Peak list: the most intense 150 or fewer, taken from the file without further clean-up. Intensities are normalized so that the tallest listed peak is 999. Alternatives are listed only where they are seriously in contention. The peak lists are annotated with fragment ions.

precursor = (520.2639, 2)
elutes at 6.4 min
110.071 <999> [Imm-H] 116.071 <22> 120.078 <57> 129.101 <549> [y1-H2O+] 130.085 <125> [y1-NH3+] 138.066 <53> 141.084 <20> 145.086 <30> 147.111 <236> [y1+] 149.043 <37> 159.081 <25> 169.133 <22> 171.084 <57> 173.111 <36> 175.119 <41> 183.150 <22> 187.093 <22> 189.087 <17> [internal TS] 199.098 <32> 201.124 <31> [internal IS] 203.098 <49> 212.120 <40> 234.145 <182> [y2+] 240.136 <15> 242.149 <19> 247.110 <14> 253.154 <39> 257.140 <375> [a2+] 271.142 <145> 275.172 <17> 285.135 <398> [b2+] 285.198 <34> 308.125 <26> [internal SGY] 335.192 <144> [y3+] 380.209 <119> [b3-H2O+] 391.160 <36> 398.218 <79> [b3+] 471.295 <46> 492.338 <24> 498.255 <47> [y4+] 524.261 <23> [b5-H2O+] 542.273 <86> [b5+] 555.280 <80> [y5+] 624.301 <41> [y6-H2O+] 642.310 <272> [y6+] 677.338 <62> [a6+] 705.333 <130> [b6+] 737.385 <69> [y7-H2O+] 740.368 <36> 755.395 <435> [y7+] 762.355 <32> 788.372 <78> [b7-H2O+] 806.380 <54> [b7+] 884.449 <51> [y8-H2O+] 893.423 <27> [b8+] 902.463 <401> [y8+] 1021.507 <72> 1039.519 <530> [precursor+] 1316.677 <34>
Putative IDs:
1. HFISGYTSK (almost certain)
Modifications: none
Theoretical neutral mass: 1038.5134 Da
Explained intensity: 83%
Neutral mass: 1038.513 Da
Cleavage: one end was not made by the enzyme
Residues the ladder does not order: none

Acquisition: The protease here was trypsin.